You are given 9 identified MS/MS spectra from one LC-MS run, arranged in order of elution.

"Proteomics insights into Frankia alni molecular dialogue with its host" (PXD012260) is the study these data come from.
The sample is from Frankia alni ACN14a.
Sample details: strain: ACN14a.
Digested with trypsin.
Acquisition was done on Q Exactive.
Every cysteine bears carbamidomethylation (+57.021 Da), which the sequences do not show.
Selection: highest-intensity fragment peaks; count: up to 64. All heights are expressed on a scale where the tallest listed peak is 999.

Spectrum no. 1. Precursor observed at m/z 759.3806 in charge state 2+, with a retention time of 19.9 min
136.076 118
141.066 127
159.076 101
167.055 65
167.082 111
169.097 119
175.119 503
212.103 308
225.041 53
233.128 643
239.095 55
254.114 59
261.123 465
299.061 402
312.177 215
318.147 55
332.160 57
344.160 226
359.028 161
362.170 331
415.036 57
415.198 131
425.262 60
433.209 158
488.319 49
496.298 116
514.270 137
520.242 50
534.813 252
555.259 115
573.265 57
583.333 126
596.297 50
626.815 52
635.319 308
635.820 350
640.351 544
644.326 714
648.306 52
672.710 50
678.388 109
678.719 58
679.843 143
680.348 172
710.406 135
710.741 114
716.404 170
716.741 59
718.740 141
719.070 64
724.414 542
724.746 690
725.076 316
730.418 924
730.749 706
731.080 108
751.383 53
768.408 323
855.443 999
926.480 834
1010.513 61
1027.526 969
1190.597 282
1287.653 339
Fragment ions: {"175.12": "y1 +R", "312.18": "y2 +H", "425.26": "y3 +L", "496.30": "y4 +A", "583.33": "y5 +S", "640.35": "y6 +G", "768.41": "y7 +Q", "855.44": "y8 +S", "926.48": "y9 +A", "1027.53": "y10 +T", "514.27": "y10(2+)", "1190.60": "y11 +Y", "1287.65": "y12 +P", "644.33": "y12(2+)", "679.84": "y13(2+) +A", "159.08": "b2 +AS", "751.38": "y7-17", "635.32": "y12-18(2+)", "141.07": "b2-18", "212.10": "b3-18", "573.27": "b6-18", "169.10": "int(AP)", "233.13": "int(PY-28)", "261.12": "int(PY)", "332.16": "int(APY)", "344.16": "int(PYT-18)", "362.17": "int(PYT)", "433.21": "int(APYT)", "520.24": "int(PYTAS)", "136.08": "immonium Y", "635.82": "y12-18(2+) isotope", "680.35": "y13(2+) isotope"}
Candidate: ASAPYTASQGSALHR isolated at M+1
Est. probability: 99%

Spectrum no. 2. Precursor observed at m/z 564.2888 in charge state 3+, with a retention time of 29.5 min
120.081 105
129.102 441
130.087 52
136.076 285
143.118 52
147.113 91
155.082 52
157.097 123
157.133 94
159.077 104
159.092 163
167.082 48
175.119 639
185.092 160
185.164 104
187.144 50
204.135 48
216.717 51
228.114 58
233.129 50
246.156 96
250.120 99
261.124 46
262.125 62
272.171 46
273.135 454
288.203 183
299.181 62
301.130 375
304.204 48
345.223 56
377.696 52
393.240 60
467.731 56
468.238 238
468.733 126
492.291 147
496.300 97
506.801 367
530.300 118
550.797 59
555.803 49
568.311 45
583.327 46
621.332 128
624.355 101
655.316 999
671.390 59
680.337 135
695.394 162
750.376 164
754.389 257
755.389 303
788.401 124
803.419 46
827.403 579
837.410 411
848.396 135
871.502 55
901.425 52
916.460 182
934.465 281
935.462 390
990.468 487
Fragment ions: {"175.12": "y1 +R", "246.16": "y2 +A", "345.22": "y3 +V", "492.29": "y4 +F", "621.33": "y5 +E", "750.38": "y6 +E", "837.41": "y7 +S", "934.47": "y8 +P", "467.73": "y8(2+)", "299.18": "b3 +AAR", "655.32": "b7", "754.39": "b8 +V", "377.70": "b8(2+)", "916.46": "y8-18", "120.08": "immonium F", "755.39": "b8 isotope", "935.46": "y8 isotope"}
Candidate: AARPGSDVPSEEFVAR isolated at M+3
Est. probability: 99%

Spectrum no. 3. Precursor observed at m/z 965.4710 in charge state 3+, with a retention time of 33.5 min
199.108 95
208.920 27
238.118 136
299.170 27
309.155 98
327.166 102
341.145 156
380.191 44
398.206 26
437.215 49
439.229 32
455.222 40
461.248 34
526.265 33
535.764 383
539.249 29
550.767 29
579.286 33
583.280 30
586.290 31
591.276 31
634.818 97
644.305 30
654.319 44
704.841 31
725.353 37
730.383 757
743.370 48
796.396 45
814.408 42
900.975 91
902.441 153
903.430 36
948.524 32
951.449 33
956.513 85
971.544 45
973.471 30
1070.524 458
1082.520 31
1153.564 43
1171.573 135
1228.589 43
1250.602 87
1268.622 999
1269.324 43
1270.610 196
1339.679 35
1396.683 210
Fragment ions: {"461.25": "y4", "730.38": "y7 +PTA", "902.44": "y9 +GD", "973.47": "y10 +A", "1070.52": "y11 +P", "535.76": "y11(2+)", "586.29": "y12(2+) +T", "1268.62": "y13 +P", "634.82": "y13(2+)", "1396.68": "y15 +GA", "299.17": "b4", "743.37": "b10", "814.41": "b11 +A", "1171.57": "b16", "1228.59": "b17 +G", "1250.60": "y13-18", "439.23": "b6-18", "583.28": "b8-18", "654.32": "b9-18", "725.35": "b10-18", "796.40": "b11-18", "1082.52": "b15-18", "1153.56": "b16-18", "199.11": "int(PT)", "327.17": "int(AGPT)", "341.15": "int(PAGD)", "398.21": "int(PTAGA)", "539.25": "int(PTPAGD)"}
Candidate: GIAGSAGSAAAGSAAAGPTAGAPTPAGDPTASQAR isolated at M+1
Est. probability: 90%

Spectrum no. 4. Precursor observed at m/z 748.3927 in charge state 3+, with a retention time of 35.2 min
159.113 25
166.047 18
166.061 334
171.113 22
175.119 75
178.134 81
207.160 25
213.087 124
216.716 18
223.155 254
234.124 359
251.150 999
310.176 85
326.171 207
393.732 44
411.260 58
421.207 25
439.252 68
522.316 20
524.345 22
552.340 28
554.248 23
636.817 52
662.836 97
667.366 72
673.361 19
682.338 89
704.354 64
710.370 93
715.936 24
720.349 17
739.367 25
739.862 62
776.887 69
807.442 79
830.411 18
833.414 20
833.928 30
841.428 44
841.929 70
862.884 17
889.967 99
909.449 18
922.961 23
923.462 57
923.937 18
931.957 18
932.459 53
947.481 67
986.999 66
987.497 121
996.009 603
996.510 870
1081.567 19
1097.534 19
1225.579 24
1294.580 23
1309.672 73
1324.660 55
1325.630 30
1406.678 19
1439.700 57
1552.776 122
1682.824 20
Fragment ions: {"310.18": "y2 +YK", "554.25": "y4 +DE", "682.34": "y5 +K", "1097.53": "y9", "1225.58": "y10 +Q", "1324.66": "y11 +V", "662.84": "y11(2+)", "1439.70": "y12 +D", "720.35": "y12(2+)", "1552.78": "y13 +L", "776.89": "y13(2+)", "833.41": "y14(2+) +I", "889.97": "y15(2+) +L", "947.48": "y16(2+) +D", "996.01": "y17(2+) +P", "251.15": "b2 +LH", "421.21": "y3-18", "987.00": "y17-18(2+)", "987.50": "y17-17(2+)", "223.16": "a2", "213.09": "int(PD)", "326.17": "int(PDL)", "552.34": "int(PDLIL)", "667.37": "int(PDLILD)", "996.51": "y17(2+) isotope"}
Candidate: LHPDLILDVQSRGDKDEYK isolated at M+2
Est. probability: 99%

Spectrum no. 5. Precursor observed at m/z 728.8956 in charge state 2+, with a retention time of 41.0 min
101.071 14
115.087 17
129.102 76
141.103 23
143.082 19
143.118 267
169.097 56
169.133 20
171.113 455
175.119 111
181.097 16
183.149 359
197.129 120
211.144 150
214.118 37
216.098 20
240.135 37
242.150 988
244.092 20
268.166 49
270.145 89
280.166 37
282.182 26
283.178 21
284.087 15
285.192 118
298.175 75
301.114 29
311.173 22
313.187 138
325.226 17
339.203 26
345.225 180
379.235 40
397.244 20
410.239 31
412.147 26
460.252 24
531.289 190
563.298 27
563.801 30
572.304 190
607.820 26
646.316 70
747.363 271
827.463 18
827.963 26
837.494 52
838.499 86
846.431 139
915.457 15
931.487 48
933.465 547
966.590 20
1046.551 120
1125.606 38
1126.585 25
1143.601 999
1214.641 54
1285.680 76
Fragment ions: {"175.12": "y1 +R", "345.23": "y3 +AV", "460.25": "y4 +D", "531.29": "y5 +A", "646.32": "y6 +D", "747.36": "y7 +T", "846.43": "y8 +V", "933.47": "y9 +S", "1046.55": "y10 +I", "1143.60": "y11 +P", "572.30": "y11(2+)", "1214.64": "y12 +A", "607.82": "y12(2+)", "1285.68": "y13 +A", "171.11": "b2 +AV", "242.15": "b3 +A", "313.19": "b4 +A", "410.24": "b5 +P", "915.46": "y9-18", "1126.59": "y11-17", "563.30": "y11-18(2+)", "143.12": "a2", "285.19": "a4", "115.09": "int(AA-28)", "141.10": "int(AP-28)", "143.08": "int(AA)", "169.10": "int(AP)", "183.15": "int(PI-28)", "211.14": "int(PI)", "240.14": "int(AAP)", "280.17": "int(PIS-18)", "282.18": "int(API)", "298.18": "int(PIS)", "339.20": "int(VAAP)", "397.24": "int(PISV)", "563.80": "y11-18(2+) isotope"}
Candidate: AVAAPISVTDADAVR isolated at M+1
Est. probability: 99%

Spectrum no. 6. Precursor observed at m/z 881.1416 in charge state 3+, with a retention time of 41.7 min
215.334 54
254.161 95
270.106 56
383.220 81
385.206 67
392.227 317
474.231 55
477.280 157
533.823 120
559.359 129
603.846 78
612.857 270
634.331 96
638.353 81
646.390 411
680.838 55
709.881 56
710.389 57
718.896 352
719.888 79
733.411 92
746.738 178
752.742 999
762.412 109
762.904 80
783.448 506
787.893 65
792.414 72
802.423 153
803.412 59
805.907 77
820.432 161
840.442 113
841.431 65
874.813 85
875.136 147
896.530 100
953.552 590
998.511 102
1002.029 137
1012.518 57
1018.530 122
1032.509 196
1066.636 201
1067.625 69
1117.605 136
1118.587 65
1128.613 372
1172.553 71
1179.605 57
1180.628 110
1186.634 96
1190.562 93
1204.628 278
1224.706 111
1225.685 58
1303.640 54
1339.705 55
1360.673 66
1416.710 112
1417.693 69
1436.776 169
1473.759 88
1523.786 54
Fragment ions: {"559.36": "y5", "646.39": "y6 +S", "783.45": "y7 +H", "392.23": "y7(2+)", "896.53": "y8 +L", "953.55": "y9 +G", "477.28": "y9(2+)", "1066.64": "y10 +L", "533.82": "y10(2+)", "1224.71": "y12 +GT", "612.86": "y12(2+)", "1436.78": "y14 +PD", "718.90": "y14(2+)", "762.41": "y15(2+) +S", "1002.03": "y20(2+)", "1128.61": "y22(2+) +PR", "385.21": "b4", "1018.53": "b10", "1117.61": "b11 +V", "1204.63": "b12 +S", "1416.71": "b14 +PD", "787.89": "b16(2+) +GT", "383.22": "y7-18(2+)", "603.85": "y12-18(2+)", "710.39": "y14-17(2+)", "875.14": "precursor-17(3+)", "254.16": "int(PR)", "270.11": "int(PDG)", "634.33": "int(PRPPGE)"}
Candidate: AVVDPRPPGEVSPDGTLGLHSSVVVR isolated at M+1
Est. probability: 99%

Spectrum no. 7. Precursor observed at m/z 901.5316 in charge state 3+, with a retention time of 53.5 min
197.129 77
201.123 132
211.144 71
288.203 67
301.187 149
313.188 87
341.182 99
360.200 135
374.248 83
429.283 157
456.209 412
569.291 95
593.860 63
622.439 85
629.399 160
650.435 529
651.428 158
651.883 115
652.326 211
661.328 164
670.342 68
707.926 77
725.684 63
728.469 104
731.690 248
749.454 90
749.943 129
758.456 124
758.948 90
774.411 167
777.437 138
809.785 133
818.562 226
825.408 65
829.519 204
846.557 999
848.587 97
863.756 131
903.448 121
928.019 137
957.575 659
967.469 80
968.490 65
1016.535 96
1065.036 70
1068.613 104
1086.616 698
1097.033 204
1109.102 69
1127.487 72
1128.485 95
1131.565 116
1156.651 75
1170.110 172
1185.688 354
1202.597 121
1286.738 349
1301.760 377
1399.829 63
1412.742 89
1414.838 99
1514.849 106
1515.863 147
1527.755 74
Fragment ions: {"301.19": "y3 +GPK", "429.28": "y4 +K", "629.40": "y6 +TV", "728.47": "y7 +V", "829.52": "y8 +T", "957.58": "y10 +GA", "1086.62": "y11 +E", "1185.69": "y12 +V", "1286.74": "y13 +T", "1399.83": "y14 +I", "1514.85": "y15 +D", "928.02": "y19(2+)", "650.44": "b6", "374.25": "b7(2+) +P", "846.56": "b8 +V", "1301.76": "b13", "1414.84": "b14 +I", "707.93": "b14(2+)", "758.46": "b15(2+) +T", "1068.61": "y11-18", "749.94": "b15-17(2+)", "622.44": "a6", "818.56": "a8", "197.13": "int(PV)", "201.12": "int(TV)", "211.14": "int(LP)", "341.18": "int(VPSG)", "456.21": "int(PSGVD)", "569.29": "int(PSGVDI)", "1515.86": "y15 isotope"}
Candidate: IGRLPIPVPSGVDITVEGATVTVKGPK isolated at M+2
Est. probability: 99%

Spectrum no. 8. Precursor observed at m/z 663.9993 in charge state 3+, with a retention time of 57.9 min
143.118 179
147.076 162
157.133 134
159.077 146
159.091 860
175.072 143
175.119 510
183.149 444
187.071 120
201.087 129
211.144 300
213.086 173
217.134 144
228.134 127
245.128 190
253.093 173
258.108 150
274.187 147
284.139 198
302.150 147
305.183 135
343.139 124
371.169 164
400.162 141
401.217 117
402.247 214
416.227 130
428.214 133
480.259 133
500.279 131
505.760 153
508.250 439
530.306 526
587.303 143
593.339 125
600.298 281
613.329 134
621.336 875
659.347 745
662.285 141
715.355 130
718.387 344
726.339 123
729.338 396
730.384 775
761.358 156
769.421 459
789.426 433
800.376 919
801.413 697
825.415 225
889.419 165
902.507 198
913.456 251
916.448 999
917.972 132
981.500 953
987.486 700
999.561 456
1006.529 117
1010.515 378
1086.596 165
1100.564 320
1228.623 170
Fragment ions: {"175.12": "y1 +R", "274.19": "y2 +V", "402.25": "y3 +Q", "530.31": "y4 +Q", "659.35": "y5 +E", "730.38": "y6 +A", "801.41": "y7 +A", "401.22": "y7(2+)", "916.45": "y8 +D", "987.49": "y9 +A", "1100.56": "y10 +L", "1228.62": "y11 +Q", "175.07": "b2 +SS", "662.29": "b6", "761.36": "b7 +V", "889.42": "b8 +Q", "343.14": "b3-18", "400.16": "b4-18", "147.08": "a2", "159.08": "int(AD-28)", "187.07": "int(AD)", "201.09": "int(AE)", "217.13": "int(PF-28)", "228.13": "int(VQ)", "245.13": "int(PF)", "258.11": "int(EQ)", "302.15": "int(GPF)", "428.21": "int(QLAD)", "159.09": "immonium W"}
Candidate: SSWGPFVQLADAAEQQVR isolated at M+1
Est. probability: 99%

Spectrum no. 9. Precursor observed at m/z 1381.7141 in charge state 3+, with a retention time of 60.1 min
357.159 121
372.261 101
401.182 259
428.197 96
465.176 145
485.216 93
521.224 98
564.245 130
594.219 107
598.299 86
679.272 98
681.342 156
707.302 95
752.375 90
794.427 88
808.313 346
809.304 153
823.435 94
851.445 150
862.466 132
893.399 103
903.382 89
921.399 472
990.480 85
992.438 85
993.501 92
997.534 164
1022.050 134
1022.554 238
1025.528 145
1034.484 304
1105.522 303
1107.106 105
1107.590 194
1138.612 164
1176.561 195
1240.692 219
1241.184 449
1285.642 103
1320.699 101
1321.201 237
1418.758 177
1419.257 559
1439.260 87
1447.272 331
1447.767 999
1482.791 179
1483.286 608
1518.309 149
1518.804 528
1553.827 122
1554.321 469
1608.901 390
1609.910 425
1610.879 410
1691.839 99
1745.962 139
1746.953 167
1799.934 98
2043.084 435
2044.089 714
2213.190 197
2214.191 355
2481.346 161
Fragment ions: {"372.26": "y3 +KPK", "862.47": "y9", "1025.53": "y10 +Y", "1138.61": "y11 +L", "1608.90": "y15", "1745.96": "y16 +H", "2043.08": "y19 +PAE", "1022.05": "y19(2+)", "2213.19": "y21 +GL", "1107.11": "y21(2+)", "1240.69": "y24(2+) +PAV", "1320.70": "y25(2+) +C", "1418.76": "y27(2+) +PV", "1447.27": "y28(2+) +G", "1482.79": "y29(2+) +A", "1518.31": "y30(2+) +A", "1553.83": "y31(2+) +A", "401.18": "b3 +DVW", "564.25": "b4 +Y", "679.27": "b5 +D", "808.31": "b6 +E", "921.40": "b7 +L", "1034.48": "b8 +L", "1105.52": "b9 +A", "1176.56": "b10 +A", "903.38": "b7-18", "357.16": "int(PVC)", "428.20": "int(VCPA)", "465.18": "int(WYD)", "521.22": "int(YDEL)", "594.22": "int(WYDE)", "1022.55": "y19(2+) isotope", "1241.18": "y24(2+) isotope", "1321.20": "y25(2+) isotope", "1419.26": "y27(2+) isotope", "1447.77": "y28(2+) isotope", "1483.29": "y29(2+) isotope", "1518.80": "y30(2+) isotope", "1554.32": "y31(2+) isotope", "1609.91": "y15 isotope", "1746.95": "y16 isotope", "2044.09": "y19 isotope", "2214.19": "y21 isotope"}
Candidate: DVWYDELLAAAGPVCPAVGLPAEHPLFILYSSGSTAKPK isolated at M+3
Est. probability: 99%